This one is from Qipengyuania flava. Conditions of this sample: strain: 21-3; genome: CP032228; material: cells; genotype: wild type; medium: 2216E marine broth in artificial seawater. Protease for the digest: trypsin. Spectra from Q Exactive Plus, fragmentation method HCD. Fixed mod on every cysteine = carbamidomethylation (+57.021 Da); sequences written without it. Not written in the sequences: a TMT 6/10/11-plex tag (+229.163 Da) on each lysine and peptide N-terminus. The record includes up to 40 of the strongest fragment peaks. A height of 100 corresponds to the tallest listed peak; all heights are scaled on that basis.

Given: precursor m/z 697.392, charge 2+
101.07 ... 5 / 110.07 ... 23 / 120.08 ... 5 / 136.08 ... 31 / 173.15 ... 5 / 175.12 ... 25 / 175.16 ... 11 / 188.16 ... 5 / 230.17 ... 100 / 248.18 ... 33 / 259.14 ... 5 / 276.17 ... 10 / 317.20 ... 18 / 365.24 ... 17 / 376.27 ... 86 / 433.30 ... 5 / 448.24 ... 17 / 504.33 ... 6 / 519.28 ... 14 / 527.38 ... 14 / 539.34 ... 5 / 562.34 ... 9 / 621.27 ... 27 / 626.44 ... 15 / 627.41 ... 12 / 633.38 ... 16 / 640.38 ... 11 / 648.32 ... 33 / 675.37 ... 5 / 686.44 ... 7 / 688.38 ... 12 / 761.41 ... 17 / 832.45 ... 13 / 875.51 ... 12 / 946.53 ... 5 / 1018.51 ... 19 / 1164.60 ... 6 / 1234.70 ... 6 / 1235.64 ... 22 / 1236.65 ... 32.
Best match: SMAEIAADK, 0.99
Elemental formula: C54[13C]8H106N12[15N]2O19S | Theoretical neutral mass: 1392.7688 Da | Explained intensity: 52% | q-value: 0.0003 | Measured neutral mass: 1392.769 Da
Annotated peaks:
ion	m/z
tag ion	230.17
b1	317.20
y1	376.27
b2	448.24
b3	519.28
y3	562.34
y4	633.38
b4	648.32
precursor-18(2+)	688.38
b5	761.41
b6	832.45
y6	875.51
y7	946.53
b8	1018.51